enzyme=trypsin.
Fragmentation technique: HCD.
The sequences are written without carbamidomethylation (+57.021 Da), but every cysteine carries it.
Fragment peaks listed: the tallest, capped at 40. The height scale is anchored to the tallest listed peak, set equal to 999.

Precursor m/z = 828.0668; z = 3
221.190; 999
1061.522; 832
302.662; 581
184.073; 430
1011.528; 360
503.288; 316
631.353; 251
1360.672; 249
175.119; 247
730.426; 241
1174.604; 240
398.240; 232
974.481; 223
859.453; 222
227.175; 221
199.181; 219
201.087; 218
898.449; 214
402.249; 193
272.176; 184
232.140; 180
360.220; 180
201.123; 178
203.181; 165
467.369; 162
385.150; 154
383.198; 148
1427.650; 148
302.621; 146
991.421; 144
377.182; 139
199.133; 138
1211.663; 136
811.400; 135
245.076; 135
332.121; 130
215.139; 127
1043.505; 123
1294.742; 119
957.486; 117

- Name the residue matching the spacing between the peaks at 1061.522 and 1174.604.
  The gap comes to 113.082. The residue that fits is leucine or isoleucine (L/I), residue mass 113.084.

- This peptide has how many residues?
  Number of residues: 21.

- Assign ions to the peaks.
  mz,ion
175.119,y(1)
232.140,y(2)
402.249,y(4)
503.288,y(5)
631.353,y(6)
730.426,y(7)
859.453,y(8)
974.481,y(9)
1061.522,y(10)
1174.604,y(11)
1360.672,y(12)
1043.505,y(10)-H2O
385.150,b(3)-H2O
991.421,b(8)-H2O
215.139,a(2)
377.182,int(YNV)

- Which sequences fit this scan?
  1) ELCTEYNVLWISDEVQTGLGR - confident, 99%

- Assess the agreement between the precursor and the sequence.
  A theoretical m/z of 828.0688 puts the error at -2.4 ppm.